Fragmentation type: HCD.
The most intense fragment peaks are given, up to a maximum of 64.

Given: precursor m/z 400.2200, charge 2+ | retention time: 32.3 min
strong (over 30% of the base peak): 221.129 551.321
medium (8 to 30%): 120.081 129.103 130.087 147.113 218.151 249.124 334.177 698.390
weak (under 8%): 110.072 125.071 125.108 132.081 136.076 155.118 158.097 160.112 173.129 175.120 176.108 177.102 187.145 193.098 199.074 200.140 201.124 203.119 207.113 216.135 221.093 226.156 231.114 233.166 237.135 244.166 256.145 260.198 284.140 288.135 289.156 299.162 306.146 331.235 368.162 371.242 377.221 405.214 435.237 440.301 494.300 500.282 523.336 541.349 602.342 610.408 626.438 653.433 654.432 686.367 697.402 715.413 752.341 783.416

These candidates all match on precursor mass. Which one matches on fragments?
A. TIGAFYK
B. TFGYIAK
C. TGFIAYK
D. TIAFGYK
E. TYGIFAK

B (TFGYIAK).

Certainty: good, 90%
Peak identities:
221.13 a2
551.32 y5
129.10 y1-H2O
218.15 y2
334.18 internal GYI
120.08 immonium F
147.11 y1
698.39 y6
249.12 b2
130.09 y1-NH3
136.08 immonium Y
331.24 y3
221.09 internal GY
405.21 internal GYIA
201.12 y2-NH3
494.30 y4
200.14 y2-H2O
193.10 internal GY-CO
368.16 internal FGY
288.14 b3-H2O
306.15 b3
231.11 b2-H2O